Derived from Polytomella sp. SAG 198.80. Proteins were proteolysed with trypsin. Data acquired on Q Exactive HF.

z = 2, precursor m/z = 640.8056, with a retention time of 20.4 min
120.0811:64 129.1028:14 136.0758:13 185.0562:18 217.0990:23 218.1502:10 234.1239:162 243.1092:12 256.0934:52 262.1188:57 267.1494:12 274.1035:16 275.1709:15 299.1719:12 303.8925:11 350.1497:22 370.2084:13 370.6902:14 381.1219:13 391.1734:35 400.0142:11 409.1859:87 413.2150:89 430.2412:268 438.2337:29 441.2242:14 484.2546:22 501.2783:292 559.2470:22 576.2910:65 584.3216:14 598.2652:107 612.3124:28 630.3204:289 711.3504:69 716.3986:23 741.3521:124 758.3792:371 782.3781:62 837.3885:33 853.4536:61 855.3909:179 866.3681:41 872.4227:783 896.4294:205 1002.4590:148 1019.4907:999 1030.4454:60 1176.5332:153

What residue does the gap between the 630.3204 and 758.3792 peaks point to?
Observed difference: 128.0588. Matching residue: glutamine (Q). Residue mass: 128.0586.

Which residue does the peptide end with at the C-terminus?
Arginine [R].

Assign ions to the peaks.
y9 1019.4907
y8 872.4227
y7 758.3792
y5 501.2783
y6 630.3204
y4 430.2412
y8-NH3 855.3909
a2 234.1239
y9-NH3 1002.4590
y7-NH3 741.3521
y4-NH3 413.2150
b3 409.1859
F immonium 120.0811
b2 262.1188
b3-H2O 391.1734
y6-H2O 612.3124
y5-NH3 484.2546
y7-H2O++ 370.6902
internal-NQ 243.1092

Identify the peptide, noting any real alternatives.
1. NFFNQEAPGTR	firm

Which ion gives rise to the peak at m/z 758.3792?
The ion at m/z 758.3792 is y7, corresponding to the last 7 residues (QEAPGTR), charge 1+.